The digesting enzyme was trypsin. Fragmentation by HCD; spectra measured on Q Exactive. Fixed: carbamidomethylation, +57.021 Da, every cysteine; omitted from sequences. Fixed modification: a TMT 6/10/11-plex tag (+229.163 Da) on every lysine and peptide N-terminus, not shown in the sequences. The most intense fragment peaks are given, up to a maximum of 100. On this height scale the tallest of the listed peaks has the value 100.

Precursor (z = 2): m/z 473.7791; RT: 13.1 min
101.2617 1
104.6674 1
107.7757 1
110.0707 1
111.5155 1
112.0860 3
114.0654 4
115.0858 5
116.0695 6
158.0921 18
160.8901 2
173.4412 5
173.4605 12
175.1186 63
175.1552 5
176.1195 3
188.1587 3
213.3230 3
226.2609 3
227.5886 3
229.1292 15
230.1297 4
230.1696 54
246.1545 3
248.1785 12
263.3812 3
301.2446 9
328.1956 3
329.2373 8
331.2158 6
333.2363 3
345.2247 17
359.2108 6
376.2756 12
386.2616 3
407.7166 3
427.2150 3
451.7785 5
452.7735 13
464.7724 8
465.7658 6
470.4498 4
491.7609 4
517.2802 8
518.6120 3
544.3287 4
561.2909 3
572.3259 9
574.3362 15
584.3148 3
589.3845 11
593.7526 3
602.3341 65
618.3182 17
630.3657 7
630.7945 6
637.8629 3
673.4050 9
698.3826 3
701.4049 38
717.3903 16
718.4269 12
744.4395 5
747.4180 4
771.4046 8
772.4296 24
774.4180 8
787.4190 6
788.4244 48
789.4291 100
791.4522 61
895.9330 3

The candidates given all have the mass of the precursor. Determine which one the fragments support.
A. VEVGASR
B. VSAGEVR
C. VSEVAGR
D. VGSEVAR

Answer: D
Matched b and y ion counts: 4 for A, 5 for B, 4 for C and 10 for D.

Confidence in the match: fairly confident, 85%
Assignments: 112.0860: immonium R-17; 158.0921: y1-17; 175.1186: y1; 229.1292: y2-17; 230.1297: y2-17 isotope; 230.1696: tag ion; 246.1545: y2; 301.2446: a1; 328.1956: y3-17; 329.2373: b1; 345.2247: y3; 386.2616: b2; 464.7724: p-18^2+; 561.2909: y5; 574.3362: a4; 584.3148: b4-18; 602.3341: b4; 618.3182: y6; 673.4050: a5; 701.4049: b5; 744.4395: a6; 772.4296: b6